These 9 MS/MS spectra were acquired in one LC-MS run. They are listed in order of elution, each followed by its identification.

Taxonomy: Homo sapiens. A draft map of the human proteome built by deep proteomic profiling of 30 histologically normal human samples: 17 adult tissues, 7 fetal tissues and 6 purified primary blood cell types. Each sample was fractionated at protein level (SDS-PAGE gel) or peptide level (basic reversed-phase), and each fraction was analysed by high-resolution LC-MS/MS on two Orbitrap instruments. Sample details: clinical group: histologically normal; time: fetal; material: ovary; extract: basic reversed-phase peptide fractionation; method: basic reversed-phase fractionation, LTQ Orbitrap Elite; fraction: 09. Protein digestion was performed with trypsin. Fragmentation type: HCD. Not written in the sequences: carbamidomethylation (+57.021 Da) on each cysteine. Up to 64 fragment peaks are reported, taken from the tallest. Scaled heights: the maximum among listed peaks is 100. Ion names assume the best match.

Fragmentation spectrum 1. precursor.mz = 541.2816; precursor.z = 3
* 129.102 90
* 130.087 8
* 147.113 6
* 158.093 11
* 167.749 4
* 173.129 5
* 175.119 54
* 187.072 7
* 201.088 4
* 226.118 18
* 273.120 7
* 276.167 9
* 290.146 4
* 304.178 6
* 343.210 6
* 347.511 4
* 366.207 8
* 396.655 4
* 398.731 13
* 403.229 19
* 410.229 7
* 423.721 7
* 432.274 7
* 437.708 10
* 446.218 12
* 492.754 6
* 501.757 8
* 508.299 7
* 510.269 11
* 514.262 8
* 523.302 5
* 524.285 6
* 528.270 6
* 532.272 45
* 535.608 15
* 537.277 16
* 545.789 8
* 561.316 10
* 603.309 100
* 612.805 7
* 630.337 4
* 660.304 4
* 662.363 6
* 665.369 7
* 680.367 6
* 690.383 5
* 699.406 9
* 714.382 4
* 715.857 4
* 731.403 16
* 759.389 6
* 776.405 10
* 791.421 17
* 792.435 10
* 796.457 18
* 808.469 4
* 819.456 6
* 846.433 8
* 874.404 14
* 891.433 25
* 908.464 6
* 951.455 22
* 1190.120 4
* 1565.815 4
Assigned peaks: y1-NH3 = 158.093, y1 = 175.119, internal AE = 201.088, y2-NH3 = 273.120, y2 = 290.146, b2 = 304.178, y6^2+ = 366.207, y3 = 403.229, y7^2+ = 423.721, b3 = 432.274, b7-NH3^2+ = 437.708, b7^2+ = 446.218, b8-NH3^2+ = 501.757, b8^2+ = 510.269, y4-H2O = 514.262, y4 = 532.272, precursor-NH3^3+ = 535.608, b9-NH3^2+ = 537.277, b9^2+ = 545.789, b4 = 561.316, y5 = 603.309, b5 = 662.363, y6-NH3 = 714.382, b12-NH3^2+ = 715.857, y6 = 731.403, b6-NH3 = 759.389, b6 = 776.405, y7 = 846.433, b7-NH3 = 874.404, b7 = 891.433
Best hit: RFKETNDKAELDR, probability 99%
Calculated mass: 1620.8220 Da
Backbone bonds with an ion: 11 of 12
Protein match: Protein Red (IK, Q13123)
Location: 518-530
Measured neutral mass: 1620.823 Da

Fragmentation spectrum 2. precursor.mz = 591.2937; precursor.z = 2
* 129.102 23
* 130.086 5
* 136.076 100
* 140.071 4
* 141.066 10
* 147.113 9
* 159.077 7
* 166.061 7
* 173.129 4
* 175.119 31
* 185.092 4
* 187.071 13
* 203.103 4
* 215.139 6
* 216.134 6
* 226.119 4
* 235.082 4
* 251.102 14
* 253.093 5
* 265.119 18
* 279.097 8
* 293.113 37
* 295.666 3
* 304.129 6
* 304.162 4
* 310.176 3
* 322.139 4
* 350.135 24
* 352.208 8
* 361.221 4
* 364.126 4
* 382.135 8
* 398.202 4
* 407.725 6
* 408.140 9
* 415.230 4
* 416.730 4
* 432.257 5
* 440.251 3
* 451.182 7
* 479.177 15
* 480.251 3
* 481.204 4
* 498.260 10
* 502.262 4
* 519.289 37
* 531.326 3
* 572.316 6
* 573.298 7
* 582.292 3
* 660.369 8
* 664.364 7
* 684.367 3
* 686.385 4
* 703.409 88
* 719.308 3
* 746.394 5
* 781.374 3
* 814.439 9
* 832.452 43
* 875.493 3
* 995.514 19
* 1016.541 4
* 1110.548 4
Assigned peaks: imm(Y) = 136.076, a2 = 159.077, y1 = 175.119, b2 = 187.071, internal SK = 216.134, internal DY-CO = 251.102, internal YE-CO = 265.119, internal DY = 279.097, internal YE = 293.113, y5^2+ = 295.666, y2 = 304.162, a3 = 322.139, b3 = 350.135, y6^2+ = 352.208, y7-H2O^2+ = 407.725, internal DYE = 408.140, y3-NH3 = 415.230, y7^2+ = 416.730, y3 = 432.257, a4 = 451.182, b4 = 479.177, y8^2+ = 498.260, y4-NH3 = 502.262, y4 = 519.289, y5-H2O = 572.316, y5-NH3 = 573.298, precursor-H2O^2+ = 582.292, y6-NH3 = 686.385, y6 = 703.409, y7-H2O = 814.439, y7 = 832.452, y8 = 995.514, y9 = 1110.548
Best hit: ADYEIASKER, probability 99%
Calculated mass: 1180.5724 Da
Backbone bonds with an ion: 9 of 9
Protein match: Putative RNA-binding protein Luc7-like 1 (LUC7L, Q9NQ29)
Location: 69-78
Measured neutral mass: 1180.573 Da

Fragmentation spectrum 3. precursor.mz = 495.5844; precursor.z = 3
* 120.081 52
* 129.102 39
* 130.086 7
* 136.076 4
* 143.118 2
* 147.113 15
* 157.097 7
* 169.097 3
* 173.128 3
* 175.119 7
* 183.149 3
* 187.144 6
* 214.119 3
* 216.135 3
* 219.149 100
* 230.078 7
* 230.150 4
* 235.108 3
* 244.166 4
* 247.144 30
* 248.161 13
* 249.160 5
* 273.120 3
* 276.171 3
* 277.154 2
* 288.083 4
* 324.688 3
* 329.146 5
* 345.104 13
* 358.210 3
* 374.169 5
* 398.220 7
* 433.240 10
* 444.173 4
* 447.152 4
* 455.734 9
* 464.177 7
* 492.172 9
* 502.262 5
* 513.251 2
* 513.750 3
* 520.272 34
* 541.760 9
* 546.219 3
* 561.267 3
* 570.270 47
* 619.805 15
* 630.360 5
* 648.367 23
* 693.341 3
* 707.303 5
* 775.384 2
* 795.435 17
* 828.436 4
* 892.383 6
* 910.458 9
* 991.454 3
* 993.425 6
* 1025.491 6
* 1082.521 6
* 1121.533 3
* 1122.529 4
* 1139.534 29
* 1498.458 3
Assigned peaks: imm(F) = 120.081, y1-H2O = 129.102, y1-NH3 = 130.086, y1 = 147.113, internal VG = 157.097, internal VGG = 214.119, internal KS = 216.135, a2 = 219.149, internal GGD = 230.078, y2-H2O = 230.150, b2 = 247.144, y2 = 248.161, internal SGQ = 273.120, internal FK = 276.171, internal GDD = 288.083, y6^2+ = 324.688, internal VGGD = 329.146, internal GGDD = 345.104, y3-H2O = 358.210, internal SGQT = 374.169, y7^2+ = 398.220, y4 = 433.240, y8^2+ = 455.734, y5-H2O = 502.262, y9^2+ = 513.251, y9^2+ isotope = 513.750, y5 = 520.272, y10^2+ = 541.760, y11-H2O^2+ = 561.267, y11^2+ = 570.270, y12^2+ = 619.805, y6-H2O = 630.360, y6 = 648.367, y13^2+ = 693.341, y7 = 795.435, y8 = 910.458, y9 = 1025.491, y10 = 1082.521, y11-H2O = 1121.533, y11-H2O isotope = 1122.529, y11 = 1139.534
Best hit: VFVGGDDFKSGQTK, probability 99%
Calculated mass: 1483.7307 Da
Backbone bonds with an ion: 12 of 13
Protein match: Inositol-3-phosphate synthase 1 (ISYNA1, Q9NPH2)
Location: 297-310
Measured neutral mass: 1483.731 Da

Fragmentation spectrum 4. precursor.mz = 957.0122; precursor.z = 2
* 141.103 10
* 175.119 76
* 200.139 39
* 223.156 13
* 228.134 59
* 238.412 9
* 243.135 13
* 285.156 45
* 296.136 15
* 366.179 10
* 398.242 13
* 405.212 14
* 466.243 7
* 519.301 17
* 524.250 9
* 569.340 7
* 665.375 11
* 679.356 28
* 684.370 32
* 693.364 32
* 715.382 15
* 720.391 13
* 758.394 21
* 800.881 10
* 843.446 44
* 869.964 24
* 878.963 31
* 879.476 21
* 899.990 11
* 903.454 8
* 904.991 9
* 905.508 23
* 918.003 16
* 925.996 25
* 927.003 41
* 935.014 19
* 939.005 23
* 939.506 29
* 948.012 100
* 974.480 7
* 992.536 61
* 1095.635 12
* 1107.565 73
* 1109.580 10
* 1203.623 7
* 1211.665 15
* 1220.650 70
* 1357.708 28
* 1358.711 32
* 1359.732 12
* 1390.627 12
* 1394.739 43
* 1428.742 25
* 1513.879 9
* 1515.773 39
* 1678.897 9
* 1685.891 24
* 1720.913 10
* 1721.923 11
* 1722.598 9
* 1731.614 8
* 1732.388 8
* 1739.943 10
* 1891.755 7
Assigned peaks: y1 = 175.119, a2 = 200.139, b2 = 228.134, b3 = 285.156, internal SAH = 296.136, internal HID = 366.179, b4 = 398.242, y3 = 405.212, a7 = 665.375, y12^2+ = 679.356, b7 = 693.364, y6 = 720.391, y14^2+ = 758.394, y16^2+ = 843.446, b17^2+ = 869.964, y17^2+ = 899.990, y8 = 905.508, precursor-H2O^2+ = 948.012, y9 = 992.536, y10 = 1107.565, y11-NH3 = 1203.623, y11 = 1220.650, y12 = 1357.708, y12 isotope = 1358.711, y13 = 1428.742, y14 = 1515.773, y16 = 1685.891, b17-H2O = 1720.913, b17-H2O isotope = 1721.923
Best hit: NIGISAHIDSGKTTLTER, probability 99%
Calculated mass: 1912.0014 Da
Backbone bonds with an ion: 13 of 17
Protein match: Elongation factor G, mitochondrial (GFM1, Q96RP9)
Location: 48-65
Measured neutral mass: 1912.010 Da

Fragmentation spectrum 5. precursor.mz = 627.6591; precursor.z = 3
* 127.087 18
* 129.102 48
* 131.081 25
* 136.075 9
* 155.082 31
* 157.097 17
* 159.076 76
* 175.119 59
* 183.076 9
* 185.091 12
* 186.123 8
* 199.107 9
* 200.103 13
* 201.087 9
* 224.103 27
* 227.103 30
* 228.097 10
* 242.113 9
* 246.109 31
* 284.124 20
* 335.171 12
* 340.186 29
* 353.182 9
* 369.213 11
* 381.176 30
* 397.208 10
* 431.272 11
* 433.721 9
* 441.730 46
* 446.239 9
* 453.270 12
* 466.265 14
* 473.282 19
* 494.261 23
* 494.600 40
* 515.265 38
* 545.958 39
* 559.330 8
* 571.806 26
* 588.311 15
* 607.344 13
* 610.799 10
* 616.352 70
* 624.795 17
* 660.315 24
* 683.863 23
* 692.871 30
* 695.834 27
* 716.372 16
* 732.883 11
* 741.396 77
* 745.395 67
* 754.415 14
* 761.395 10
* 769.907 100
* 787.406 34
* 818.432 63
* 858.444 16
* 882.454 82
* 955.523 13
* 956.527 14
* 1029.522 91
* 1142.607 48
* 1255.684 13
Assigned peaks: internal PG-CO = 127.087, a2 = 131.081, internal PG = 155.082, internal SP-CO = 157.097, b2 = 159.076, y1 = 175.119, internal SP = 185.091, internal PE-CO = 199.107, internal GSP-H2O = 224.103, internal PE = 227.103, b3-H2O = 228.097, internal GSP = 242.113, b3 = 246.109, internal GPE = 284.124, internal PEL = 340.186, internal PGPE = 381.176, internal GPEL = 397.208, y3 = 431.272, y7^2+ = 441.730, internal PELL = 453.270, internal PGPEL = 494.261, y8^2+ = 515.265, y14^3+ = 545.958, y4 = 559.330, y9^2+ = 571.806, internal PGPELL = 607.344, y5 = 616.352, y11-H2O^2+ = 683.863, y11^2+ = 692.871, y12-NH3^2+ = 732.883, y12^2+ = 741.396, y6 = 745.395, y13-NH3^2+ = 761.395, y13^2+ = 769.907, y14^2+ = 818.432, y7 = 882.454, y8 = 1029.522, y9 = 1142.607, y10 = 1255.684
Best hit: TGSPGPELLFHEGQQKR, probability 99%
Calculated mass: 1879.9541 Da
Backbone bonds with an ion: 14 of 16
Protein match: Zinc finger MYM-type protein 3 (ZMYM3, Q14202)
Location: 462-478
Measured neutral mass: 1879.955 Da

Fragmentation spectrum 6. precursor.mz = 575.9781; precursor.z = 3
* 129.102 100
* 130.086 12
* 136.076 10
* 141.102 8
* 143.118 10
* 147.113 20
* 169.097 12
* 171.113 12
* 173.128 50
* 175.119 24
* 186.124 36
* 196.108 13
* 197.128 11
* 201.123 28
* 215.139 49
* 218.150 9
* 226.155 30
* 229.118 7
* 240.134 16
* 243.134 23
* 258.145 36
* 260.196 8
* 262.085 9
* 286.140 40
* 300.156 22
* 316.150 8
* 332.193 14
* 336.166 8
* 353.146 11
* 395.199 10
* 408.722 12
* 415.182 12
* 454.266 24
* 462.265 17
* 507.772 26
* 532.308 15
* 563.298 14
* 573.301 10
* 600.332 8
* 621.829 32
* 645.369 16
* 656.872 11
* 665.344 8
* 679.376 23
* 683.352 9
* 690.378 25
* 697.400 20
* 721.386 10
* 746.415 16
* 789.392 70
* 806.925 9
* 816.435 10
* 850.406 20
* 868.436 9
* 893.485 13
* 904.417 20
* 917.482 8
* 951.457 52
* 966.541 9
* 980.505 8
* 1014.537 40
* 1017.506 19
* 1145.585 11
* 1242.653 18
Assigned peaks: y1 = 175.119, a2 = 215.139, b2 = 243.134, b3 = 300.156, y6^2+ = 395.199, internal PKLD = 454.266, y4 = 563.298, y9^2+ = 573.301, y10^2+ = 621.829, y6 = 789.392, y14^2+ = 806.925, y7 = 904.417, y8 = 1017.506, y10 = 1242.653
Best hit: IEGLAPKLDPEEMKR, probability 99%
Calculated mass: 1724.9131 Da
Backbone bonds with an ion: 10 of 14
Protein match: Mitochondrial import receptor subunit TOM5 homolog (TOMM5, Q8N4H5)
Location: 4-18
Measured neutral mass: 1724.912 Da

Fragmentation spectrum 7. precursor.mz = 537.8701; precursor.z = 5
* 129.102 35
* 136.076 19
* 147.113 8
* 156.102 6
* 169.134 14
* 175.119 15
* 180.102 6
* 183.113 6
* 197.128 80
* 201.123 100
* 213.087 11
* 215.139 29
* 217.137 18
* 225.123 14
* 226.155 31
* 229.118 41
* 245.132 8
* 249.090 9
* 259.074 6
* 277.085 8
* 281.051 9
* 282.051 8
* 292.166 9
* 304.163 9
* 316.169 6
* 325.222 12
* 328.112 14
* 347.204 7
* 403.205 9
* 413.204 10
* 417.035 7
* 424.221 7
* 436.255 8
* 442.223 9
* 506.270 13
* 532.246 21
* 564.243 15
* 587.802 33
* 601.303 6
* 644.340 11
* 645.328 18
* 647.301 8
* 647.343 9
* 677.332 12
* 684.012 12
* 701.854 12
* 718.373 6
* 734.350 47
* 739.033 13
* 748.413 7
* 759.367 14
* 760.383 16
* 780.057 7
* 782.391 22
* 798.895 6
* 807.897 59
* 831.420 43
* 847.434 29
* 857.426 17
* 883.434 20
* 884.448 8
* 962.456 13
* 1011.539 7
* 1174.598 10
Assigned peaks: imm(Y) = 136.076, y1 = 175.119, a2 = 215.139, b2-H2O = 225.123, internal PKV = 325.222, internal PDD = 328.112, y3 = 403.205, y7^2+ = 442.223, y8^2+ = 506.270, y4 = 532.246, y9^2+ = 587.802, y10^2+ = 644.340, y5 = 645.328, y11^2+ = 701.854, y18^3+ = 739.033, y12^2+ = 759.367, y6 = 782.391, y13-H2O^2+ = 798.895, y13^2+ = 807.897, y14^2+ = 857.426, y7 = 883.434, y8 = 1011.539, y9 = 1174.598
Best hit: ELDIM[+15.9949]EPKVPDDIYKTHLENNR, probability 99%
Calculated mass: 2684.3116 Da
Backbone bonds with an ion: 14 of 21
Protein match: 26S proteasome non-ATPase regulatory subunit 2 (PSMD2, Q13200)
Location: 336-357
Measured neutral mass: 2684.314 Da

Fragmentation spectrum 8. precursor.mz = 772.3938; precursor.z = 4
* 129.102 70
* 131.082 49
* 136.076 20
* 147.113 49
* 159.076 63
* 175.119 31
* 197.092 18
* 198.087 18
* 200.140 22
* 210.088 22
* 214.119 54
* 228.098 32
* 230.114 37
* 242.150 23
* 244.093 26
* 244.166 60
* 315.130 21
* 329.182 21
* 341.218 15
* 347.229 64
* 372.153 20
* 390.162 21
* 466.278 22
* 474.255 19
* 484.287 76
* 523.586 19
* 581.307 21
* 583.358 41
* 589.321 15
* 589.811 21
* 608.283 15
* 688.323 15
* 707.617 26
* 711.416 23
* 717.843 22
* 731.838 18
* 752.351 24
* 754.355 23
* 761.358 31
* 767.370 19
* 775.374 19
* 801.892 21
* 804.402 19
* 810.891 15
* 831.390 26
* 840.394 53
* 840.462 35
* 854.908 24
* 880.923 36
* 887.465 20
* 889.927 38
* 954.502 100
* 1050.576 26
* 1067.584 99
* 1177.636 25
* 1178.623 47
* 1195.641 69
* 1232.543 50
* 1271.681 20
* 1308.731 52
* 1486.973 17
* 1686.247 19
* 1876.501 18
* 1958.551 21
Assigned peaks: y1-H2O = 129.102, a2 = 131.082, y1 = 147.113, b2 = 159.076, b3-H2O = 228.098, internal TQ = 230.114, internal IQ = 242.150, internal NE = 244.093, b4-H2O = 315.130, internal TQV = 329.182, internal QVI = 341.218, y3 = 347.229, b5-H2O = 372.153, b5 = 390.162, y4-H2O = 466.278, y4 = 484.287, y5 = 583.358, y15^3+ = 589.321, y10-NH3^2+ = 589.811, y6 = 711.416, b17-H2O^2+ = 831.390, b17^2+ = 840.394, y7 = 840.462, b18-H2O^2+ = 880.923, b18^2+ = 889.927, y8 = 954.502, y9 = 1067.584, y10-H2O = 1177.636, y10-NH3 = 1178.623, y10 = 1195.641, y11 = 1308.731
Best hit: ASSSGSASKSDKDLETQVIQLNEQVHSLK, probability 99%
Calculated mass: 3085.5528 Da
Backbone bonds with an ion: 14 of 28
Protein match: Microtubule-associated protein RP/EB family member 2 (MAPRE2, Q15555)
Location: 227-255
Measured neutral mass: 3085.546 Da

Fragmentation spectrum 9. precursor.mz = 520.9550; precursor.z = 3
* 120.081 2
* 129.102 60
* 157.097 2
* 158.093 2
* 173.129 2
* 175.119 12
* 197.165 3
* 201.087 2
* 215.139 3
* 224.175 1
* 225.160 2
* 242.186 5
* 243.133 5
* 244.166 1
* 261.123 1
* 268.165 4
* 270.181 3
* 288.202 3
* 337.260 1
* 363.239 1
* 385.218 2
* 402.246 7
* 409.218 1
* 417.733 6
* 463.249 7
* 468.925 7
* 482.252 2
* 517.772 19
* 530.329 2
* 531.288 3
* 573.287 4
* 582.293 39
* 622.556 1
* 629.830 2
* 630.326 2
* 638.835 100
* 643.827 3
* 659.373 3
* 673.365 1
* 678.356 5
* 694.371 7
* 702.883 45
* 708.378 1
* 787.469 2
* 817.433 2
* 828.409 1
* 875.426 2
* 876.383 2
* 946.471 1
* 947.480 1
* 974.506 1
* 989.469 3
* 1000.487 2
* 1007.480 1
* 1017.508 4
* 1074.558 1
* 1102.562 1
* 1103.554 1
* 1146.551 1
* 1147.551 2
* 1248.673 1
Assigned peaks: imm(F) = 120.081, a1 = 129.102, b1 = 157.097, y1-NH3 = 158.093, y1 = 175.119, internal EA = 201.087, internal LE-CO = 215.139, internal KL = 242.186, internal LE = 243.133, b2-NH3 = 268.165, y2 = 288.202, y3-NH3 = 385.218, y3 = 402.246, y6-NH3^2+ = 409.218, y6^2+ = 417.733, y11^3+ = 468.925, y7^2+ = 482.252, y8^2+ = 517.772, y4 = 531.288, y9-H2O^2+ = 573.287, y9^2+ = 582.293, y10-H2O^2+ = 629.830, y10-NH3^2+ = 630.326, y10^2+ = 638.835, y5 = 678.356, y11-NH3^2+ = 694.371, y11^2+ = 702.883, y6-NH3 = 817.433, y7-NH3 = 946.471, y8-NH3 = 1017.508, y9-NH3 = 1146.551, y9-NH3 isotope = 1147.551
Best hit: [+43.0058]-IKLEAERFENLR, probability 99%
Calculated mass: 1559.8420 Da
Backbone bonds with an ion: 11 of 11
Protein match: Serine--tRNA ligase, cytoplasmic (SARS1, P49591)
Location: 122-133
Measured neutral mass: 1559.843 Da